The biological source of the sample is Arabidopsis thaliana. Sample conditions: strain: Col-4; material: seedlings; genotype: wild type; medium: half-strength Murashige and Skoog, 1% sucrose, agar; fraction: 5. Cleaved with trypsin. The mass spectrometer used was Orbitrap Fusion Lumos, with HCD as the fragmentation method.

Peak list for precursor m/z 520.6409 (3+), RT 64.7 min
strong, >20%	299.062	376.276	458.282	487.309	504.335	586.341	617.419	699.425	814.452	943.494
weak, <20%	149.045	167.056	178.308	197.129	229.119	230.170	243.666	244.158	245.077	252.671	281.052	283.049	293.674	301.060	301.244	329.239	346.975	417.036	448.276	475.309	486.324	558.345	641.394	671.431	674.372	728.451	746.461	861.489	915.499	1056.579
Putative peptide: (+229.16)-VEQLDELQK(+229.16), 0.99
Modified residues: a TMT 6/10/11-plex tag on the N-terminus and a TMT 6/10/11-plex tag on K9 | Formula: C63[13C]8H120N14[15N]2O22 | Intensity explained: 82% | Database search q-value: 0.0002 | Observed mass: 1558.901 Da | Order not fixed by the main ion series: none
Peaks accounted for: 376.276 y1+; 504.335 y2+; 252.671 y2++; 617.419 y3+; 746.461 y4+; 861.489 y5+; 329.239 b1+; 458.282 b2+; 586.341 b3+; 699.425 b4+; 814.452 b5+; 943.494 b6+; 1056.579 b7+; 486.324 y2-H2O+; 487.309 y2-NH3+; 244.158 y2-NH3++; 728.451 y4-H2O+; 301.244 a1+; 558.345 a3+; 671.431 a4+; 915.499 a6+; 229.119 LD internal; 245.077 DE internal; 230.170 intact tag